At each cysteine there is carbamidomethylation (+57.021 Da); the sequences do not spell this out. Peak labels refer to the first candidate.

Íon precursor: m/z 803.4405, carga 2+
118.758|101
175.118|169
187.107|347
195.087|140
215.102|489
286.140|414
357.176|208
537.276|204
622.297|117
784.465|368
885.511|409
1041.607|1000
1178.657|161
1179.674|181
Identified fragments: 175.118 y1; 187.107 a2; 195.087 internal-HG; 215.102 b2; 286.140 b3; 357.176 b4; 622.297 b7; 784.465 y7; 885.511 y8; 1041.607 y10; 1178.657 y11
Sequence: DVAAAHGVTPTQAVLR (99%)
Mods: none
Formula: C69H116N22O22
Theoretical neutral mass: 1604.8635 Da
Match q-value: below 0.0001
Measured neutral mass: 1604.866 Da

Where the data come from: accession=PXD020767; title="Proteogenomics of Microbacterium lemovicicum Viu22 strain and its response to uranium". Organism of origin: Microbacterium sp. LEw-1055. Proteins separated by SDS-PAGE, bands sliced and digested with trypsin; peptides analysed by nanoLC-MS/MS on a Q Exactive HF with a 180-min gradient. Conditions of this sample: strain: Viu22. Peptides were produced with trypsin as the protease. The measurements were made on Q Exactive HF.